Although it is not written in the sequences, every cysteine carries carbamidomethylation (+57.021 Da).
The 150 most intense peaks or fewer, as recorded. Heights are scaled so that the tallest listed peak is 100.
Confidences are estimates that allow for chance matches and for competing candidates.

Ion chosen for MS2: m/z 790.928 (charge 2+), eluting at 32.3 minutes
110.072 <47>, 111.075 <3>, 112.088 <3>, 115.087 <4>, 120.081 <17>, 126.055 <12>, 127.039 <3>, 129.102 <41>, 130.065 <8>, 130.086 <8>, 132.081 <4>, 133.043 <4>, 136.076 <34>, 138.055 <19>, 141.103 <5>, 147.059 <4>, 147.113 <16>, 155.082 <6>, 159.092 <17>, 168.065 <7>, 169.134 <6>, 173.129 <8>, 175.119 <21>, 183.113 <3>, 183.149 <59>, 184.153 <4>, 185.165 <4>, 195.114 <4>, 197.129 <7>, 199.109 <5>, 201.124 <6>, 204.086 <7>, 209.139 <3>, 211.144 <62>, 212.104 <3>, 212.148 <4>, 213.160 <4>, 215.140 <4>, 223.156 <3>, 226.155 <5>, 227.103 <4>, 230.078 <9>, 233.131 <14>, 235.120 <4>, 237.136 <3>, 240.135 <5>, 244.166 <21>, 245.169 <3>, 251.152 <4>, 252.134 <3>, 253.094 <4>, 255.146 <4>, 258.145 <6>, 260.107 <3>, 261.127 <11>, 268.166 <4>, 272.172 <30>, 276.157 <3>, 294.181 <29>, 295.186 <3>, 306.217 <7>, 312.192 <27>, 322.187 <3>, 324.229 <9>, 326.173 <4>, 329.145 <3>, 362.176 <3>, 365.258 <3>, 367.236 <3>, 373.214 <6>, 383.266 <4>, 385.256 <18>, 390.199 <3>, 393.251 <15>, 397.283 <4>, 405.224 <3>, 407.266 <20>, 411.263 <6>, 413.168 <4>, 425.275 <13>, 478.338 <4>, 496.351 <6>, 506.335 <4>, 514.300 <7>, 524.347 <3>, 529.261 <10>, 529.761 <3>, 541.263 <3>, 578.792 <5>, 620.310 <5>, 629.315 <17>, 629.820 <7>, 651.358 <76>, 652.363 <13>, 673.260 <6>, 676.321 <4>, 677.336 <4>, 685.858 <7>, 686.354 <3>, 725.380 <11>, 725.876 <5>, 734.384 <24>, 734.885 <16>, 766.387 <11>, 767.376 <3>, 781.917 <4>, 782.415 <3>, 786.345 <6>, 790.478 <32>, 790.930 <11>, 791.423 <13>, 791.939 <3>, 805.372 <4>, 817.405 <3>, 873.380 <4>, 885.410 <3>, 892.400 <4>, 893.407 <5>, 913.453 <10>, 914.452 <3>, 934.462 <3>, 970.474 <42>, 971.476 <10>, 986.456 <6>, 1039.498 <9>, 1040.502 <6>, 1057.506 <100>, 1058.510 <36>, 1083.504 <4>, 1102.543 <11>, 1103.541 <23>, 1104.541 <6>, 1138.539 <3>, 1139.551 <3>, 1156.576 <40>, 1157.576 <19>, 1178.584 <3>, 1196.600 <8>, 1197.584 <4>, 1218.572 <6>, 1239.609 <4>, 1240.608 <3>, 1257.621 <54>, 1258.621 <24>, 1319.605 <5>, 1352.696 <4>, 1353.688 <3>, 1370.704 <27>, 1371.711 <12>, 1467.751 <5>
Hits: {"LPLTVSGFDHEIPR": "secure, 99%"}
Molecular formula: C72H113N19O21
Matched intensity: 66%
Neutral mass: 1579.841 Da
Stretches of unproven order: none
Matched peaks: 175.119 y1 | 272.172 y2 | 385.256 y3 | 514.300 y4 | 651.358 y5 | 766.387 y6 | 913.453 y7 | 970.474 y8 | 1057.506 y9 | 529.261 y9++ | 1156.576 y10 | 578.792 y10++ | 1257.621 y11 | 629.315 y11++ | 1370.704 y12 | 685.858 y12++ | 1467.751 y13 | 734.384 y13++ | 211.144 b2 | 324.229 b3 | 425.275 b4 | 524.347 b5 | 1196.600 b11 | 255.146 y2-NH3 | 1039.498 y9-H2O | 1139.551 y10-NH3 | 1239.609 y11-H2O | 620.310 y11-H2O++ | 1352.696 y12-H2O | 725.380 y13-H2O++ | 306.217 b3-H2O | 407.266 b4-H2O | 506.335 b5-H2O | 1178.584 b11-H2O | 183.149 a2 | 397.283 a4 | 496.351 a5 | 781.917 p-H2O++ | 790.930 p++ | 173.129 TV-CO internal | 183.113 TV-H2O internal | 197.129 LT-H2O internal | 201.124 TV internal | 215.140 LT internal | 253.094 DH internal | 294.181 PLT-H2O internal | 312.192 PLT internal | 411.263 PLTV internal | 110.072 immonium H | 112.088 immonium R-NH3 | 120.081 immonium F | 111.075 immonium H isotope | 184.153 a2 isotope | 212.148 b2 isotope | 295.186 PLT-H2O internal isotope | 529.761 y9++ isotope | 629.820 y11++ isotope | 652.363 y5 isotope | 686.354 y12++ isotope | 725.876 y13-H2O++ isotope | 734.885 y13++ isotope | 782.415 p-H2O++ isotope | 914.452 y7 isotope | 971.476 y8 isotope | 1040.502 y9-H2O isotope | 1058.510 y9 isotope | 1157.576 y10 isotope | 1240.608 y11-H2O isotope | 1258.621 y11 isotope | 1353.688 y12-H2O isotope | 1371.711 y12 isotope

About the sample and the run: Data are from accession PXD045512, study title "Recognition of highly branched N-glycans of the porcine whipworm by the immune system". The sample analysed here came from Trichuris suis. Protease: trypsin. The measurements were made on Q Exactive.